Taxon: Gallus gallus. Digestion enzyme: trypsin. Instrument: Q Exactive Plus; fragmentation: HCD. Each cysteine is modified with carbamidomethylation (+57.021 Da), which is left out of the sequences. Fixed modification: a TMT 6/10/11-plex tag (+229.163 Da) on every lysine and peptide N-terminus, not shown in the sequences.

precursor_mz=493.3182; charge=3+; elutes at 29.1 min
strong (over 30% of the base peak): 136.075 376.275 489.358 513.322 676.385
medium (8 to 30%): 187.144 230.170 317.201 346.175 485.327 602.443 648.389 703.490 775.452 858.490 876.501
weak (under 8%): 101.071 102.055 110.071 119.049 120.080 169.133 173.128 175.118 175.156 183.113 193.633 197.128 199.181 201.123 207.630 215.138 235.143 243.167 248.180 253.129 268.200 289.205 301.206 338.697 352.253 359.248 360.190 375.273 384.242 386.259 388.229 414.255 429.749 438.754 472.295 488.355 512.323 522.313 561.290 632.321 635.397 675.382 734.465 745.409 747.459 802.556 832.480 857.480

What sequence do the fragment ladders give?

The precursor appears at m/z 493.3182 with charge 3+; its neutral mass is 1476.933 Da.

The y ladder begins at 19.018 (water plus a proton) and is read from the C-terminus:
y1 376.275: +357.257 = K(+229.16)
y2 489.358: +113.083 = L/I
y3 602.443: +113.085 = L/I
y4 703.490: +101.047 = T
y5 802.556: +99.066 = V
MH+ - last y ion: 675.38 = a gap, left open

b series | from N-terminus | start H+ (1.007):
b1 317.201: +316.194 = S with the terminal +229.16
b2 414.255: +97.054 = P
b3 513.322: +99.067 = V
b4 676.385: +163.063 = Y
b5 775.452: +99.067 = V
b6 876.501: +101.049 = T
Last b ion to whole peptide (MH+, less water): 583.43 = a gap, left open

SPVYVTILK is the matched peptide, and its calculated mass is 1476.932 Da. The steps do not tell L from I, so the letters chosen there are not shown by the ladders.

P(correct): 99%
Peaks accounted for:
136.075	imm(Y)
169.133	internal PV-CO
173.128	internal VT-CO
183.113	internal VT-H2O
187.144	internal TI-CO
197.128	internal PV
201.123	internal VT
215.138	internal TI
230.170	whole tag
289.205	a1
317.201	b1
359.248	y1-NH3
360.190	internal PVY
376.275	y1
386.259	a2
414.255	b2
485.327	a3
489.358	y2
513.322	b3
602.443	y3
648.389	a4
676.385	b4
703.490	y4
747.459	a5
775.452	b5
802.556	y5
858.490	b6-H2O
876.501	b6